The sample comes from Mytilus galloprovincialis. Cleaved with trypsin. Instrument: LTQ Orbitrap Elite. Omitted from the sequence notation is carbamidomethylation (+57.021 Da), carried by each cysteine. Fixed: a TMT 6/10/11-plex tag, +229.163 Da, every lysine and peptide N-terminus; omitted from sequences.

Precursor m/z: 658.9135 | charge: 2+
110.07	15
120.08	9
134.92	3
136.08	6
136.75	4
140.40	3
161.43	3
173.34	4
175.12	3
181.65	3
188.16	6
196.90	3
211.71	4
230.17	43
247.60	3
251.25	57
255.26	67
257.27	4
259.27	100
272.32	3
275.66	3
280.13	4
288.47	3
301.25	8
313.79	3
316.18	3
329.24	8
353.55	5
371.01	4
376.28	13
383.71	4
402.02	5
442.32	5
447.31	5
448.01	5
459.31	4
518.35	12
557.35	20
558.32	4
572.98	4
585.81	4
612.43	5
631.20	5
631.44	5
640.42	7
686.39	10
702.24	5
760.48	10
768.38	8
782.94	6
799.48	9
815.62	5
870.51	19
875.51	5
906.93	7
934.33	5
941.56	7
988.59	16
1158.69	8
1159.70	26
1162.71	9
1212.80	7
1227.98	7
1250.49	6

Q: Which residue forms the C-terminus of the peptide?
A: Lysine, K.

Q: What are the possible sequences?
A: VLDELAAK
ID confidence: very high, 99%

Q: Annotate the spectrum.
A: 230.17: whole tag; 301.25: a1; 329.24: b1; 376.28: y1; 442.32: b2; 447.31: y2; 518.35: y3; 557.35: b3; 631.44: y4; 686.39: b4; 760.48: y5; 799.48: b5; 870.51: b6; 875.51: y6; 941.56: b7; 988.59: y7

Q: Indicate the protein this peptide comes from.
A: E3 ubiquitin-protein ligase (MGAL_10B050483, A0A8B6EK19), residues 634 to 641.

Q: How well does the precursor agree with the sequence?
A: The m/z calculates to 658.9131, so the error is +0.6 ppm.